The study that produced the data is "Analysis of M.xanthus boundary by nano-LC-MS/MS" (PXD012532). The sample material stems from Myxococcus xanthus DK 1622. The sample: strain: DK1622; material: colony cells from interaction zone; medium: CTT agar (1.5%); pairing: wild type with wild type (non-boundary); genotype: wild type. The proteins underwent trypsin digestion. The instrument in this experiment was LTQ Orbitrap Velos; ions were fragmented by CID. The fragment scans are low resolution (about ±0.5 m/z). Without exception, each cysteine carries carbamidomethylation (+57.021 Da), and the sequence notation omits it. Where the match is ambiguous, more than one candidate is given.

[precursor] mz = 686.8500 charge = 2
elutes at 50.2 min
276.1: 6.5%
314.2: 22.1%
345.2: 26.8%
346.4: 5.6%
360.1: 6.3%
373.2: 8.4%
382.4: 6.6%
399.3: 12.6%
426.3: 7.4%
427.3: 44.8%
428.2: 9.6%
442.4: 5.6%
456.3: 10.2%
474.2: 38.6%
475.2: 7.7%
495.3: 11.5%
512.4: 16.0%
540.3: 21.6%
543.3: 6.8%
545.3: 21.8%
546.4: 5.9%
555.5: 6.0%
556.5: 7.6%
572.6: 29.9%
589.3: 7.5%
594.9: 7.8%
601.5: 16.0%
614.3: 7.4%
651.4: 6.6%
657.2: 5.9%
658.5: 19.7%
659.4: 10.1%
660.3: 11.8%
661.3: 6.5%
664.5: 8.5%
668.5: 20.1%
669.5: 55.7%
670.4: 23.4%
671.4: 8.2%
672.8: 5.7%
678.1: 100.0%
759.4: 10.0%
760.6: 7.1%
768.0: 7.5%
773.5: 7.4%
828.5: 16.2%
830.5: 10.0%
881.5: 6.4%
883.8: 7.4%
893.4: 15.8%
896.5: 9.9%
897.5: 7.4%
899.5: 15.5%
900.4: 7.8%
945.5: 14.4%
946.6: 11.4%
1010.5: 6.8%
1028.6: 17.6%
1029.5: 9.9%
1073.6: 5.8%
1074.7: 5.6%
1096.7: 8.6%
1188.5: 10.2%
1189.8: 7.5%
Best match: ALDQDATLAEPTK (99%)
Modifications: none
Calculated mass: 1371.6882 Da
Mass error: -2.0 ppm
Bonds covered: 10 of 12
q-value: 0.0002
Protein: Uncharacterized protein (MXAN_1996, Q1DAU2)
Residues: 81-93
Observed mass: 1371.685 Da
Ions assigned: 345.2 is y3, 428.2 is b4, 456.3 is y4-H2O, 474.2 is y4, 475.2 is y4 isotope, 543.3 is b5, 545.3 is y5, 546.4 is y5 isotope, 594.9 is y11++, 614.3 is b6, 651.4 is y12++, 658.5 is y6, 659.4 is y6 isotope, 678.1 is precursor-H2O++, 759.4 is y7, 828.5 is b8, 830.5 is y8, 881.5 is b9-H2O, 899.5 is b9, 900.4 is b9 isotope, 945.5 is y9, 1010.5 is b10-H2O, 1028.6 is b10, 1029.5 is b10 isotope, 1073.6 is y10, 1188.5 is y11